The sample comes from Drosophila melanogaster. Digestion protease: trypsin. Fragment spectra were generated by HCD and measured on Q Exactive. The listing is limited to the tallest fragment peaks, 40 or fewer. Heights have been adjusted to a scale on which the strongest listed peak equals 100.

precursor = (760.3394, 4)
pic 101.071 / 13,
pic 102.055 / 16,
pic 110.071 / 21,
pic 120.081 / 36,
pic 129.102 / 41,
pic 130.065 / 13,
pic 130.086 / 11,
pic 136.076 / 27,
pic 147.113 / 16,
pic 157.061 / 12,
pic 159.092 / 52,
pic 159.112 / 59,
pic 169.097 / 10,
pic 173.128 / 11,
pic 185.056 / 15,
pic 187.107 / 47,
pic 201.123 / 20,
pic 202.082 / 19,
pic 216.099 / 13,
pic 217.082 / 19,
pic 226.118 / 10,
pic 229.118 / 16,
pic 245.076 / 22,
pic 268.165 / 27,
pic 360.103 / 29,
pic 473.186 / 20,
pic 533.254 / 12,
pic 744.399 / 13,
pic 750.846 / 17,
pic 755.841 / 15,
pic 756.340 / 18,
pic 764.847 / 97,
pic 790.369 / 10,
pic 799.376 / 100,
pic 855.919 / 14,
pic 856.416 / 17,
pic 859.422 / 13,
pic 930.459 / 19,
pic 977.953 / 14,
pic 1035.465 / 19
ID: VSVLDEDLDDELPS(ph)DEEKADETNRPK, probability 85%
PTMs: phosphorylation on S14; Calculated monoisotopic mass: 3037.3289 Da; Error: -0.1 ppm; Matched intensity: 62%; Backbone bonds with an ion: 5 of 25; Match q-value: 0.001; Protein match: Pre-mRNA-splicing factor 38 (Prp38, Q7JVL3); Location: 181-206; Organism: Drosophila melanogaster; Precursor neutral mass: 3037.328 Da; Order not shown by the fragments: V1-S2, V3-K18, E21-P25
Annotation: 147.113 -> y1; 744.399 -> y6; 859.422 -> y7; 930.459 -> y8; 187.107 -> b2; 129.102 -> y1-H2O; 130.086 -> y1-NH3; 750.846 -> y13-H3PO4²⁺; 799.376 -> y14-H3PO4²⁺; 855.919 -> y15-H3PO4²⁺; 977.953 -> y17-H3PO4²⁺; 1035.465 -> y18-H3PO4²⁺; 169.097 -> b2-H2O; 268.165 -> b3-H2O; 159.112 -> a2; 755.841 -> precursor-H2O⁴⁺; 201.123 -> int(LD-CO); 216.099 -> int(TN); 217.082 -> int(DE-CO); 229.118 -> int(LD); 245.076 -> int(DE); 360.103 -> int(DED); 473.186 -> int(LDED); 102.055 -> imm(E); 856.416 -> y15-H3PO4²⁺ iso1